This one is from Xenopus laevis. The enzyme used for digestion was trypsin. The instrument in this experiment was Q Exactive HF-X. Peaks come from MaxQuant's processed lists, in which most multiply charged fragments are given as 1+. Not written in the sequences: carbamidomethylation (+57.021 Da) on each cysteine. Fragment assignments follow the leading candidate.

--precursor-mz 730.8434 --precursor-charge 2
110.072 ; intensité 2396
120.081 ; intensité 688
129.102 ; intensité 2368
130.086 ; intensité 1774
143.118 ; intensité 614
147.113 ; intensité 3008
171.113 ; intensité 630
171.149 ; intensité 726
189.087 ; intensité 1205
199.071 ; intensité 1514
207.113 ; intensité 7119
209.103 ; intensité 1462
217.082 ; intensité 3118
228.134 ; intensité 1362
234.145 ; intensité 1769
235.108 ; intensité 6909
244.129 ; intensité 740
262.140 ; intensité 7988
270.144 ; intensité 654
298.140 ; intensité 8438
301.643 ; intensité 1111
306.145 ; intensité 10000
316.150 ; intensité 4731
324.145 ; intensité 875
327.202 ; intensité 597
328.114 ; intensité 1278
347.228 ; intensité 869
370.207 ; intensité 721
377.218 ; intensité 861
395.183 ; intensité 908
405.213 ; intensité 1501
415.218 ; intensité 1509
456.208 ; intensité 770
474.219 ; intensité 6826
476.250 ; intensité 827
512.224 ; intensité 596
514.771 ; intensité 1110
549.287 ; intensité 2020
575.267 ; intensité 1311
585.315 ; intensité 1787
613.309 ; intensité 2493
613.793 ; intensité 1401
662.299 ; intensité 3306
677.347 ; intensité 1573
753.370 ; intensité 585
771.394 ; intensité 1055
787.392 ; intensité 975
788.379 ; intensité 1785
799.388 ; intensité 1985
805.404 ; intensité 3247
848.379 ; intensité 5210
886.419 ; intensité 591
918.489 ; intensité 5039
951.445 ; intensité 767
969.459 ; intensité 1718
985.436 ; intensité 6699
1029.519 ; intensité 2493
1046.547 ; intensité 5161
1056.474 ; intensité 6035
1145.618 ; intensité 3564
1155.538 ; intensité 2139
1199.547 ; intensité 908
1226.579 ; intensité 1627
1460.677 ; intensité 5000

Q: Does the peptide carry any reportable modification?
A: No reportable modification.

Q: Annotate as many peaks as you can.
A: 110.072 imm. H, 120.081 imm. F, 129.102 y1-H2O, 130.086 y1-NH3, 143.118 int(AV-CO), 147.113 y1, 171.113 int(AV), 189.087 int(ST), 207.113 a2, 209.103 int(AH), 235.108 b2, 244.129 y2-H2O, 262.140 y2, 306.145 b3, 324.145 int(HW), 328.114 int(PDD), 377.218 a4, 395.183 int(AHW), 405.213 b4, 456.208 y4-H2O, 474.219 y4, 476.250 b5, 512.224 int(HWST), 575.267 y5, 585.315 a6, 613.309 b6, 613.793 y11^2+, 662.299 y6, 771.394 a7, 799.388 b7, 848.379 y7, 886.419 b8, 969.459 b9-H2O, 985.436 y8, 1056.474 y9, 1155.538 y10, 1199.547 b11, 1226.579 y11, 1460.677 precursor

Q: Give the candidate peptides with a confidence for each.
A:
1. SFAVAHWSTPDDK (near certain, 99%)

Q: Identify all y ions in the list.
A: y1, y2, y4, y5, y6, y7, y8, y9, y10 and y11.

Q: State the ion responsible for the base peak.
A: m/z 306.145 is labelled b3, which refers to the first 3 residues (SFA), charge 1+.

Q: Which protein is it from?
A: Fetuin-B (fetub.L, A0A1L8GA27), residues 239 to 251.